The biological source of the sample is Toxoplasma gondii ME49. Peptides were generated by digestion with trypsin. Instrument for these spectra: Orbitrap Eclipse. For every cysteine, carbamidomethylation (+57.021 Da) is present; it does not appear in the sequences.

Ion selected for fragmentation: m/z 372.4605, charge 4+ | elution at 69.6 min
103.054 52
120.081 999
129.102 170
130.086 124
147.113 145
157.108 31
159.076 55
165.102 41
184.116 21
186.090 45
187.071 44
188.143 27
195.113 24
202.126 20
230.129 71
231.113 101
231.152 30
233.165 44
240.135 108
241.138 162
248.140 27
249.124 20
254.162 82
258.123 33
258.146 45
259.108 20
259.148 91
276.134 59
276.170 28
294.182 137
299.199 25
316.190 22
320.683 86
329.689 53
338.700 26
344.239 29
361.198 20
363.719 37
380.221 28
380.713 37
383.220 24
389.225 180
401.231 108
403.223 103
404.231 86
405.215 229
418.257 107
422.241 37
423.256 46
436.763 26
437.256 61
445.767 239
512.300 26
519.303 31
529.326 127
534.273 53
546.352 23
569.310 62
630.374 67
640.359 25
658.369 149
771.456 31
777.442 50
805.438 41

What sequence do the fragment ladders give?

Given a precursor m/z of 372.4605 and a charge of 4+, the neutral mass equals 1485.813 Da.

y ladder, starting at 19.018 for water plus a proton, read from the C-terminus:
y1 147.113: +128.095 = K
y2 294.182: +147.069 = F
y3 422.241: +128.059 = Q
y4 569.310: +147.069 = F
Remainder from the last y ion to MH+: 917.51 = residues left unassigned

b series, N-terminal end first, starting from the mass of a proton (1.007):
b2 254.162: +253.155 = a gap that could be P + R
b3 401.231: +147.069 = F
b4 529.326: +128.095 = K
b5 658.369: +129.043 = E
b6 805.438: +147.069 = F

Given the precursor mass, the b ion at 805.438 and the y ion at 569.310 break bonds that are 113.08 apart: L/I

These steps get as far as (253.155 Da)FKEFLFQFK, leaving the gaps open. L = Leu or Ile.

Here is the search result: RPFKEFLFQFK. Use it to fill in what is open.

- RP: calculated 253.154, observed 253.155
Peptide mass: 1485.813 Da (calculated).

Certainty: confident
Fragment matches:
imm F: 120.081
y3-NH3: 405.215
y1-H2O: 129.102
b5: 658.369
y1: 147.113
y2: 294.182
b4: 529.326
y1-NH3: 130.086
internal KE-H2O: 240.135
b3: 401.231
b6^2+: 403.223
b5-H2O^2+: 320.683
y3-H2O: 404.231
b2: 254.162
a5: 630.374
y4: 569.310
internal FQ: 276.134
b5^2+: 329.689
a6: 777.442
internal KE: 258.146
b6: 805.438
y3: 422.241
y2-H2O: 276.170
internal FQ-CO: 248.140
b4-NH3: 512.300
b5-H2O: 640.359
b3-H2O: 383.220